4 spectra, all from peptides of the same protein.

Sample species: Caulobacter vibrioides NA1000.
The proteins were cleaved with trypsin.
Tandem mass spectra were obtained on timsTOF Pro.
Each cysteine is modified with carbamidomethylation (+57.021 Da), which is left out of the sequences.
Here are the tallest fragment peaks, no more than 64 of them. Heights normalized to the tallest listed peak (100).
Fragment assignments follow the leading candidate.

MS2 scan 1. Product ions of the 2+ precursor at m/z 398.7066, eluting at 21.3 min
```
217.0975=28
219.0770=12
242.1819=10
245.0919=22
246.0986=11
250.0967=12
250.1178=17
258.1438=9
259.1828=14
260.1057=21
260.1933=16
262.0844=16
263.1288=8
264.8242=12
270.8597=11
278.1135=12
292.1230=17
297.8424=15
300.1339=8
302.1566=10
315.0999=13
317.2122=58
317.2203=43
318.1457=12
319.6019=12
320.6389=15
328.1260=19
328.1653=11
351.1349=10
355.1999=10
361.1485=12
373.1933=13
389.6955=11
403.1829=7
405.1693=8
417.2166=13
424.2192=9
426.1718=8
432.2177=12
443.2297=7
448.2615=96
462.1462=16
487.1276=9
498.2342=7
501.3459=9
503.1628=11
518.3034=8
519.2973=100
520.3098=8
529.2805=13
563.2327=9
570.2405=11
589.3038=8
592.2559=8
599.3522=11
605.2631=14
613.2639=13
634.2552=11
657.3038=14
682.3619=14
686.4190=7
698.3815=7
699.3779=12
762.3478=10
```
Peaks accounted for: 260.19 [y2]; 317.22 [y3]; 448.26 [y4]; 519.30 [y5]; 682.36 [y6]; 278.11 [b2]; 260.11 [b2-H2O]; 250.12 [a2]; 389.70 [parent-H2O^2]; 302.16 [internal MGL]; 373.19 [internal AMGL]
Rank 1: NYAMGLK
Match confidence: 98%

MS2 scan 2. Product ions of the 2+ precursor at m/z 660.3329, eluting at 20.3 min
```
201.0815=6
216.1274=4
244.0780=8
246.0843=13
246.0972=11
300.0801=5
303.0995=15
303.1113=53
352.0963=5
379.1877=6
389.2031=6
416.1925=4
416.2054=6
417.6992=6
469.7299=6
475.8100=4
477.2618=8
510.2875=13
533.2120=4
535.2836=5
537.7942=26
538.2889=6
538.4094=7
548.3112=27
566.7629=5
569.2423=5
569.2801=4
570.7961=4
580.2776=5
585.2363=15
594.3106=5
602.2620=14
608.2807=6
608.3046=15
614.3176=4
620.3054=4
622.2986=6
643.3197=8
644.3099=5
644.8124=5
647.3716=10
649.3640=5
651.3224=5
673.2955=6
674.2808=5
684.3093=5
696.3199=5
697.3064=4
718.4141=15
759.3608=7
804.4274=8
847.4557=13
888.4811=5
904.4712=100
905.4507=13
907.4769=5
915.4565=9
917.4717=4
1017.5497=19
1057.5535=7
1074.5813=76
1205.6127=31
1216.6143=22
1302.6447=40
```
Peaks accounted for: 477.26 [y4]; 548.31 [y5]; 647.37 [y6]; 718.41 [y7]; 847.46 [y8]; 904.47 [y9]; 1017.55 [y10]; 1074.58 [y11]; 537.79 [y11^2]; 1205.61 [y12]; 303.11 [b3]; 416.19 [b4]; 602.26 [b6]; 673.30 [b7]; 1057.55 [y11-NH3]; 594.31 [y12-H2O^2]; 585.24 [b6-NH3]; 651.32 [parent-H2O^2]
Rank 1: NMGIGEAVADSKK
Match confidence: 99%

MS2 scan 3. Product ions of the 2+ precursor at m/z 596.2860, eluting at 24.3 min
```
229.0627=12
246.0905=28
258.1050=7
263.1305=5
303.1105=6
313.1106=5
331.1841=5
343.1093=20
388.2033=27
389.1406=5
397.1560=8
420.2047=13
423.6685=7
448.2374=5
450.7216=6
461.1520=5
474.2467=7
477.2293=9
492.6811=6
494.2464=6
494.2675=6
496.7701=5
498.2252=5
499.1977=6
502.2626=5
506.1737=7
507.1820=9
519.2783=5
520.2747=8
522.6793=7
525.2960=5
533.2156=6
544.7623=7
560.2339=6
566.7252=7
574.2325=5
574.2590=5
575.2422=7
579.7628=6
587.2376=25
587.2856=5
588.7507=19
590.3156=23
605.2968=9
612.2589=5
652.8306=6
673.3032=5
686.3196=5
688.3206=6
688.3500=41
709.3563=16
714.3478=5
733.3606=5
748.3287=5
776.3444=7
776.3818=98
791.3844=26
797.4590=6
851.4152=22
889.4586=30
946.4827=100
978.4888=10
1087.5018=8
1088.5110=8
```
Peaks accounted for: 420.20 [y4]; 519.28 [y5]; 590.32 [y6]; 776.38 [y8]; 889.46 [y9]; 946.48 [y10]; 246.09 [b2]; 303.11 [b3]; 673.30 [b7]; 229.06 [b2-NH3]; 587.29 [parent-H2O^2]
Rank 1: NMGIGEAVADSK
Match confidence: 99%

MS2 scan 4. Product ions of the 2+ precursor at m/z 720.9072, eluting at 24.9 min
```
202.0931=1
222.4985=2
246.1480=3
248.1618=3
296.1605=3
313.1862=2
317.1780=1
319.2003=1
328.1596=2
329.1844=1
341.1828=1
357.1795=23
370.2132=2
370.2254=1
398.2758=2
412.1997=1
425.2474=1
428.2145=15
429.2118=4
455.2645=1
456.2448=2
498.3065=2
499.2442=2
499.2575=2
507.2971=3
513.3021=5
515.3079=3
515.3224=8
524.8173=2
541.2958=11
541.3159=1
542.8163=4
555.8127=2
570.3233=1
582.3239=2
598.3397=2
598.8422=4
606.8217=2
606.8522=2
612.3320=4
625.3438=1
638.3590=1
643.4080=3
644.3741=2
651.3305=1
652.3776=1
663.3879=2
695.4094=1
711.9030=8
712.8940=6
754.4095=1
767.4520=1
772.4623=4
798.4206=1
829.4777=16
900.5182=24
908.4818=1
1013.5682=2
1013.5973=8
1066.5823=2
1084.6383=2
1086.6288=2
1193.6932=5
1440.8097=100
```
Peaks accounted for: 248.16 [y2]; 319.20 [y3]; 515.32 [y5]; 643.41 [y6]; 772.46 [y7]; 829.48 [y8]; 900.52 [y9]; 1013.60 [y10]; 507.30 [y10^2]; 1084.64 [y11]; 542.82 [y11^2]; 606.85 [y12^2]; 663.39 [y13^2]; 357.18 [b3]; 428.21 [b4]; 541.30 [b5]; 612.33 [b6]; 498.31 [y10-H2O^2]; 598.34 [y12-NH3^2]; 908.48 [b9-H2O]; 329.18 [a3]; 513.30 [a5]; 711.90 [parent-H2O^2]; 1440.81 [parent]; 313.19 [internal LQA]
Rank 1: DLQAIAGQ[Deamidated]KPVATK
Match confidence: 99%

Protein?
Large ribosomal subunit protein uL5 (rplE, B8H4E6).

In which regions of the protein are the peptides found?
NMGIGEAVADSK (43-54), NMGIGEAVADSKK (43-55), DLQAIAGQKPVATK (62-75), NYAMGLK (133-139).

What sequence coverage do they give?
Out of 185 residues, 34; that is 18%.